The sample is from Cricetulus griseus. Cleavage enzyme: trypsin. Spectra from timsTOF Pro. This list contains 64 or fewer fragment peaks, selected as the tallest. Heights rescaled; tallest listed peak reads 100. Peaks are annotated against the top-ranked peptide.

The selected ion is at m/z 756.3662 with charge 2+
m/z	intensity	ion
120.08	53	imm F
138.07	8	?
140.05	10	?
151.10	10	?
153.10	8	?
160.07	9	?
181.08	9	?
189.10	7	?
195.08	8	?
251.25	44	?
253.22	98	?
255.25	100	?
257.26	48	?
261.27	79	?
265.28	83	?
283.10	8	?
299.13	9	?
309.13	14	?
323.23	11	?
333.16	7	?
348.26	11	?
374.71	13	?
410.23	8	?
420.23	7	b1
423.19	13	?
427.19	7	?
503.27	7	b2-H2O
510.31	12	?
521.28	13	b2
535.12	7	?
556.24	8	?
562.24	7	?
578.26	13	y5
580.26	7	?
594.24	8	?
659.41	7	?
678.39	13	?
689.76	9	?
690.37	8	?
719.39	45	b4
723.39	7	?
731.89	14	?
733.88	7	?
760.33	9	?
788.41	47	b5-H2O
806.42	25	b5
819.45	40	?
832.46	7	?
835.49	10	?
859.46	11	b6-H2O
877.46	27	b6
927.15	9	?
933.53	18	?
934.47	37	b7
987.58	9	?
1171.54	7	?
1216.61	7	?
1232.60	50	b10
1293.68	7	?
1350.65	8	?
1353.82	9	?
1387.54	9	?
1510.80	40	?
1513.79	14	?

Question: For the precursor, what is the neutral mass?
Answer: First m/z − 1.00728, then × 2: 1510.718 Da.

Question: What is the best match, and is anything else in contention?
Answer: [TMTpro]-DTPTSAGPNSFN
Match probability: 99%

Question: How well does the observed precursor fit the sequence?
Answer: Theoretical m/z = 756.3685, thus error = -3.0 ppm.

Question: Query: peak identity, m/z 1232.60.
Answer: Ion: b10. m/z: 1232.60. Corresponds to the first 10 residues (DTPTSAGPNS), charge 1+.

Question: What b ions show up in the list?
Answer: b1, b2, b4, b5, b6, b7 and b10.

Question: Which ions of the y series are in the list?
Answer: y5.